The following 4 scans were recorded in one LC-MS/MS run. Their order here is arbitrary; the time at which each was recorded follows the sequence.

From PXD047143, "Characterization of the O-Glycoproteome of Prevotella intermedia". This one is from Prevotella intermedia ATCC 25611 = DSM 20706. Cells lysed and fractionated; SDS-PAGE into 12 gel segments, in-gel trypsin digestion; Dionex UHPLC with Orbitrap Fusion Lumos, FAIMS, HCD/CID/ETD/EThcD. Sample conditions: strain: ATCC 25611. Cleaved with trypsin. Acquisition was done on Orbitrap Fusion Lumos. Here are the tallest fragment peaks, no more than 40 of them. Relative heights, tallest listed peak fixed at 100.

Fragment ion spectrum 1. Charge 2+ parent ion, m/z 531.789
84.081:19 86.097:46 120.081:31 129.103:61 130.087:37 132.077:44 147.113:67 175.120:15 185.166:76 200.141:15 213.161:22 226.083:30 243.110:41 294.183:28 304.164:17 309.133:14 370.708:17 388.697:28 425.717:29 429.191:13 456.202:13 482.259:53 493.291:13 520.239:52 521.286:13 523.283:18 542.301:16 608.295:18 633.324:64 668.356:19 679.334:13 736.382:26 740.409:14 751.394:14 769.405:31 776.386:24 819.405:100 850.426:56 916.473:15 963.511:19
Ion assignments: y1 147.11, y2 294.18, y4 542.30, y5 736.38, y6 850.43, y6²⁺ 425.72, y7 963.51, y7²⁺ 482.26, b2 213.16, b4 521.29, b5 668.36, b6 769.41, b7 916.47, y1-H2O 129.10, y1-NH3 130.09, b6-H2O 751.39, a2 185.17, a4 493.29, prec-NH3²⁺ 523.28, internal NH[Carbamidomethyl] 309.13, internal NH[Carbamidomethyl]F 456.20, immonium K-NH3 84.08, immonium L/I 86.10, immonium F 120.08
Sequence: VLNH[Carbamidomethyl]FTFK, probability 0.90
Eluted at 28.9 min

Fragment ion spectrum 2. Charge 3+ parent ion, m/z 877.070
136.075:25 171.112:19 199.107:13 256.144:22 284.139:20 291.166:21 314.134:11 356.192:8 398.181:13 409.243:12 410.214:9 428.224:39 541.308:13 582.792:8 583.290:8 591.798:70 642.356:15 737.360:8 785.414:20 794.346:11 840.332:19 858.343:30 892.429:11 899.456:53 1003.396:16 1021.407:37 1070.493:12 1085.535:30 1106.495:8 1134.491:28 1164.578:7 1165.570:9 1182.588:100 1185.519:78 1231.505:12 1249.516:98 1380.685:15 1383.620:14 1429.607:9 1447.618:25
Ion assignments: y3 291.17, y4 428.22, y5 541.31, y6 642.36, y7 785.41, y8 899.46, y9 1085.54, y10 1182.59, y10²⁺ 591.80, y12 1380.69, b6 858.34, b7 1021.41, b8 1134.49, b9 1249.52, b11 1447.62, y4-H2O 410.21, y10-H2O 1164.58, y10-NH3 1165.57, y10-H2O²⁺ 582.79, y10-NH3²⁺ 583.29, b6-CH4SO 794.35, b6-H2O 840.33, b7-H2O 1003.40, b8-CH4SO 1070.49, b9-CH4SO 1185.52, b9-H2O 1231.51, b11-CH4SO 1383.62, b11-H2O 1429.61, a8 1106.50, internal PT-CO 171.11, internal PT 199.11, internal PW-CO 256.14, internal PW 284.14, internal DPT 314.13, internal PWN 398.18, immonium Y 136.08
Sequence: EFM[Oxidation]RYDYIDPTPWNE[Methyl]TIHSGK, probability 0.90
Eluted at 41.3 min

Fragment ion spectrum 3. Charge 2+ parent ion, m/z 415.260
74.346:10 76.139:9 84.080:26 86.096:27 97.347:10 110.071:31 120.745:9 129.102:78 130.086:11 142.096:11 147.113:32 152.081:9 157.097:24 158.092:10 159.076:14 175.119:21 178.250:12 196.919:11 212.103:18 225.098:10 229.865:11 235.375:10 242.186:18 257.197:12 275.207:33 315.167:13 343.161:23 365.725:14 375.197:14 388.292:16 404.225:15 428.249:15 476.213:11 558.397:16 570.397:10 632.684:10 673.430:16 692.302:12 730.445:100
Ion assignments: y1 147.11, y2 275.21, y3 388.29, y5 558.40, y6 673.43, y7 730.45, y7²⁺ 365.73, b2 157.10, b4 343.16, y1-NH3 130.09, y2-H2O 257.20, a2 129.10, a4 315.17, internal LK 242.19, immonium K-NH3 84.08, immonium L/I 86.10
Sequence: VGN[Deamidated]AVLKK, probability 0.99
Eluted at 20.5 min

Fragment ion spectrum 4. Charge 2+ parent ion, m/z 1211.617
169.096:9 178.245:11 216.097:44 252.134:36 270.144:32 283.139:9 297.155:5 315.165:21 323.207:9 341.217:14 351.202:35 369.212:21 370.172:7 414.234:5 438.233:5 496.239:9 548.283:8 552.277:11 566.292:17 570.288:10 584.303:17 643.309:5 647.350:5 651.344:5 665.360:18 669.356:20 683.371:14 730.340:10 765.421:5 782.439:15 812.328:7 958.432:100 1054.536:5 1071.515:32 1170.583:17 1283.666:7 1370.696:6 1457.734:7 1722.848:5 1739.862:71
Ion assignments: y4 496.24, y5 643.31, y6 730.34, y8 958.43, y9 1071.52, y10 1170.58, y11 1283.67, y12 1370.70, y13 1457.73, y16 1739.86, y20²⁺ 1054.54, b2 216.10, b3 315.17, b6 584.30, b7 683.37, y16-NH3 1722.85, b3-H2O 297.16, b6-H2O 566.29, b7-H2O 665.36, internal PA 169.10, internal PAT-H2O 252.13, internal PAT 270.14, internal PAN 283.14, internal VPAT 369.21, internal PANS 370.17, internal PANSSI 570.29
Sequence: SQVPATVPANSSIVLPMSFYADK, probability 0.99
Eluted at 51.4 min